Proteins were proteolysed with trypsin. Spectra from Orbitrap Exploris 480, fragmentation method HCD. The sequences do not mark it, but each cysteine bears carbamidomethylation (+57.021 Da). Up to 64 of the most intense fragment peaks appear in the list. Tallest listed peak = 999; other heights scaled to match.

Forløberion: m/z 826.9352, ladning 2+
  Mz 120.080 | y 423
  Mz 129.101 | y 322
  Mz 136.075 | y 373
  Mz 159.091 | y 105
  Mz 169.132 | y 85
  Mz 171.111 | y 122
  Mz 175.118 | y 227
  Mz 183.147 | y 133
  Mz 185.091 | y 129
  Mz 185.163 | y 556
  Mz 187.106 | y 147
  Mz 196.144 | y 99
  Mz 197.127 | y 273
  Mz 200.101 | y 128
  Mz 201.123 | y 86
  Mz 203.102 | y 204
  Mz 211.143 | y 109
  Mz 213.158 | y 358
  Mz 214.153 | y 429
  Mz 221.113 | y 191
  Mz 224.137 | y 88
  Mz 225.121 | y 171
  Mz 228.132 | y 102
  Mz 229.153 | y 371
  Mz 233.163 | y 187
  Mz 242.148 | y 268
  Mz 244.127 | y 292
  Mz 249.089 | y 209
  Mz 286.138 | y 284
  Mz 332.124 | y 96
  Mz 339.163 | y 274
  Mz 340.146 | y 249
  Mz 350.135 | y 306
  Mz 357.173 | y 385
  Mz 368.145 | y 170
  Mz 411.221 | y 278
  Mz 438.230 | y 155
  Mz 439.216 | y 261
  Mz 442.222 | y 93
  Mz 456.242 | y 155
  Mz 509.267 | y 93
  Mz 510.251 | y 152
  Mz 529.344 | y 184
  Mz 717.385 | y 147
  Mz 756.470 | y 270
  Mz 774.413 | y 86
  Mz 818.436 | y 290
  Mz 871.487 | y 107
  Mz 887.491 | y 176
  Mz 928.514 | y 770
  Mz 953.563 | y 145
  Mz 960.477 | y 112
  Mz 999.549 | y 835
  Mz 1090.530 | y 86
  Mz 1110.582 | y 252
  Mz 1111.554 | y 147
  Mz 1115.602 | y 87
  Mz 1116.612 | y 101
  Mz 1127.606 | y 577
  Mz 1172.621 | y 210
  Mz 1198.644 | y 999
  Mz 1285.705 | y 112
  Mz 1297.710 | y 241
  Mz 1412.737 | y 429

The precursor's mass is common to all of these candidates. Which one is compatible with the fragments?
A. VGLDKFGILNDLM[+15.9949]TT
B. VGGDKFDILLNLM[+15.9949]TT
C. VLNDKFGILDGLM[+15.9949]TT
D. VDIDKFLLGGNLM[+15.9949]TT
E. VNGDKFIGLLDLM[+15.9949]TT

C; VLNDKFGILDGLM[+15.9949]TT. Matched b and y ions per candidate: 5 for A, 4 for B, 10 for C, 4 for D and 5 for E.

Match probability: 0.99
Peak assignments: immonium F (120.080) | a2 (185.163) | y2-H2O (203.102) | b2 (213.158) | y2 (221.113) | internal-LDG (286.138) | y3-H2O (350.135) | y3 (368.145) | b4 (442.222) | b6 (717.385) | b7 (774.413) | b8 (887.491) | b10 (1115.602) | b10 13C (1116.612) | b11 (1172.621) | b12 (1285.705)